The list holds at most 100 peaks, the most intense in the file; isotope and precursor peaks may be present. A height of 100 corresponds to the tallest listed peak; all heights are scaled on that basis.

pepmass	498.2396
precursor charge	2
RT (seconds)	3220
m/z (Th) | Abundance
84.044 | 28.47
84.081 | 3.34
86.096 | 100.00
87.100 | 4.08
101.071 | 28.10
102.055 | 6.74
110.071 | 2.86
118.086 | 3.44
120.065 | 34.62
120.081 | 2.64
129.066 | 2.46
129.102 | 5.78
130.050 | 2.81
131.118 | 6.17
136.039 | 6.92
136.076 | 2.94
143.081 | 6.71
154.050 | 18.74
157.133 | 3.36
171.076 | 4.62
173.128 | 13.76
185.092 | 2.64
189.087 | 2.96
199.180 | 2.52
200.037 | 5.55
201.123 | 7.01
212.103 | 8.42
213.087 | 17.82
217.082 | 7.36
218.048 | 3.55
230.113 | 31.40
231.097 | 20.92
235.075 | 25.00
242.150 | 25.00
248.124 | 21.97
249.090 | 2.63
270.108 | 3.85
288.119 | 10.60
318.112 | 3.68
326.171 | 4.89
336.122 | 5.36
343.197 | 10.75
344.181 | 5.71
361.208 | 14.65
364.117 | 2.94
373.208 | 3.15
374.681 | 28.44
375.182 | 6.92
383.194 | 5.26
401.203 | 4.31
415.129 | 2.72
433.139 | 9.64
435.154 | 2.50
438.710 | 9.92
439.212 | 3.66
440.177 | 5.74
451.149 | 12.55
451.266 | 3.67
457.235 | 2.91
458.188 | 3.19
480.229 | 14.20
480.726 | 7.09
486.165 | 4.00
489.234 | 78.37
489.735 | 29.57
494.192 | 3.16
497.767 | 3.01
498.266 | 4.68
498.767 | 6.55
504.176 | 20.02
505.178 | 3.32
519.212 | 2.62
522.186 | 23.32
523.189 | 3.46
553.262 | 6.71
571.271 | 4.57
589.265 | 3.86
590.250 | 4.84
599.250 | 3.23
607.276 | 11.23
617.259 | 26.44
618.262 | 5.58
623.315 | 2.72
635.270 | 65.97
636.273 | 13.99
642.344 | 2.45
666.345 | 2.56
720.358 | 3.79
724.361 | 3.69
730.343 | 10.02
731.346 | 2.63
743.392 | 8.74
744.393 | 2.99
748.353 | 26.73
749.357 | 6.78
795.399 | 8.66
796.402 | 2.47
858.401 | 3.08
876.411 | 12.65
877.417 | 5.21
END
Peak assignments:
mz,ion
86.096,immonium L/I
489.234,precursor-H2O^2
635.270,b6
120.065,y1
230.113,y2-H2O
489.735,precursor-H2O^2+i
84.044,immonium Q-NH3
101.071,immonium Q
748.353,b7
617.259,b6-H2O
235.075,b2
242.150,LQ internal
522.186,b5
248.124,y2
231.097,y2-NH3
504.176,b5-H2O
361.208,y3
636.273,b6+i
876.411,b8
451.149,b4
607.276,a6
343.197,y3-H2O
288.119,TDA internal
730.343,b7-H2O
433.139,b4-H2O
743.392,y7-H2O
217.082,TD internal
749.357,b7+i
102.055,y1-H2O
344.181,y3-NH3
618.262,b6-H2O+i
336.122,b3
877.417,b8+i
171.076,b2-CH4SO
571.271,b6-CH4SO
401.203,TDAI internal
87.100,immonium L/I+i
270.108,TDA-H2O internal
720.358,a7
318.112,b3-H2O
523.189,b5+i
505.178,b5-H2O+i
458.188,b5-CH4SO
494.192,a5
858.401,b8-H2O
744.393,y7-H2O+i
189.087,TD-CO internal
364.117,M(+15.99)TD internal
249.090,M(+15.99)T internal
731.346,b7-H2O+i
435.154,M(+15.99)TDA internal
642.344,y6-H2O
Leading candidate: SM(+15.99)TDAILQT
Confidence: high
Modifications: oxidation on M2
Calculated mass: 994.4641 Da
Backbone bonds with an ion: 7 of 8
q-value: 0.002
Protein match: Guanylate-binding protein 1 (GBP1, P32455)
Residues: 470-478
Organism: Homo sapiens
Neutral mass: 994.465 Da

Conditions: Sample organism: Homo sapiens. Conditions of this sample: run type: fraction series; strain: SK-N-MC expressing HLA-A*02:01; material: cells; health: Ewing sarcoma; treatment: interferon gamma; dose: 100 IU/mL; time: 24 h; extract: HLA class I peptides (bb7.2 immunoprecipitation); fraction: 8. The peptides were not produced by a protease digestion step. Instrument used: Orbitrap Fusion. Fragmentation used: HCD.